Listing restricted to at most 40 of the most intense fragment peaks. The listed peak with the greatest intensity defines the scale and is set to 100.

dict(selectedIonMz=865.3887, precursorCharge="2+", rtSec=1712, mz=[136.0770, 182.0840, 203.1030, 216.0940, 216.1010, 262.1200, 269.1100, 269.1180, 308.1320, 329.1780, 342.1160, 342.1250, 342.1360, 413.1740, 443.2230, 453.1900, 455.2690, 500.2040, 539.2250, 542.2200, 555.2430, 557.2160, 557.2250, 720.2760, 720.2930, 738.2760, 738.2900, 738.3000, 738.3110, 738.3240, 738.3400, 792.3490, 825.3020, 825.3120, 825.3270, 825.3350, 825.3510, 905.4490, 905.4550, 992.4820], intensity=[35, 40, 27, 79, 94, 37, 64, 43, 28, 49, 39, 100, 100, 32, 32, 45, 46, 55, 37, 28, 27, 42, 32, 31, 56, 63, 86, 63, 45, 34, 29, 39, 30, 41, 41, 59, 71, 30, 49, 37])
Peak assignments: 342.13: internal PED, 216.10: b2, 738.29: y7, 269.11: y2, 329.18: b3, 557.22: internal PEDAGS, 825.33: y8, 182.08: y1, 792.35: b7, 992.48: b9, 136.08: imm Y, 443.22: b4, 720.28: y7-H2O, 905.45: b8, 308.13: y3-H2O
Matches:
* SQLNFDSISPEDAGSY	secure, 99%
Mods: none; Molecular formula: C74H108N18O30; Monoisotopic mass: 1728.7479 Da; Explained intensity: 39%; Bond coverage: 8 of 15; Protein's organism: Homo sapiens

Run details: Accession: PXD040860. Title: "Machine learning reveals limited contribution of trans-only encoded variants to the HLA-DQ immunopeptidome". The sample comes from Homo sapiens. Experimental condition: run type: fraction series; strain: IHW09023; material: HLA-homozygous B lymphoblastoid cells; medium: RPMI with 15% fetal bovine serum and sodium pyruvate; extract: HLA-DQ-bound peptides (SPVL3 antibody affinity eluate); fraction: RP-HPLC fraction 22. Protease treatment was omitted before the peptides were measured. The data come from TripleTOF 5600.